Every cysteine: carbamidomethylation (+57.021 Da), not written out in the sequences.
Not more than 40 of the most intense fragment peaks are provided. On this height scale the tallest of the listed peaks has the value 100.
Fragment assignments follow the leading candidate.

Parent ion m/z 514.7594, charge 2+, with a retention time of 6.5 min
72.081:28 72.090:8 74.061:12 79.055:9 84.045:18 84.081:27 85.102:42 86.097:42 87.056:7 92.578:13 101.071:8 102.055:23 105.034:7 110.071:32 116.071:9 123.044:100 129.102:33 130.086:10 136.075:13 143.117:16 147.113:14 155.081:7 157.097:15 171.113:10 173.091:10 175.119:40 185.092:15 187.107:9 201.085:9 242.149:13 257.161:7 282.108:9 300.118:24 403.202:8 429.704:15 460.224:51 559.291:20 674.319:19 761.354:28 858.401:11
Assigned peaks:
  460.224 y6
  175.119 y1
  761.354 y9
  72.081 imm V
  300.118 PSD internal
  559.291 y7
  674.319 y8
  143.117 a2
  429.704 y10²⁺
  858.401 y10
  171.113 b2
  282.108 PSD-H2O internal
  403.202 y5
Interpretation: VAPSDVGGGGGR, near certain, 99%
Calculated monoisotopic mass: 1027.5047 Da
Error: -0.4 ppm
Intensity explained: 35%
Cleavages seen: 7 of 11
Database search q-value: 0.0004
From protein: Contactin-1 (CNTN1, Q12860)
Residues: 708-719
Taxon: Homo sapiens
Precursor neutral mass: 1027.504 Da

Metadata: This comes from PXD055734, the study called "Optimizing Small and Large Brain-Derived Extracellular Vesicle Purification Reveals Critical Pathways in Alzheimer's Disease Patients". The sample analysed here came from Homo sapiens. Experimental condition: material: brain-derived extracellular vesicles (prefrontal cortex, post-mortem); clinical group: Alzheimer's disease; extract: enriched-large extracellular vesicles; brain dissociation enzyme: collagenase. Peptides were produced with trypsin as the protease. Recorded with HCD fragmentation (instrument: Q Exactive).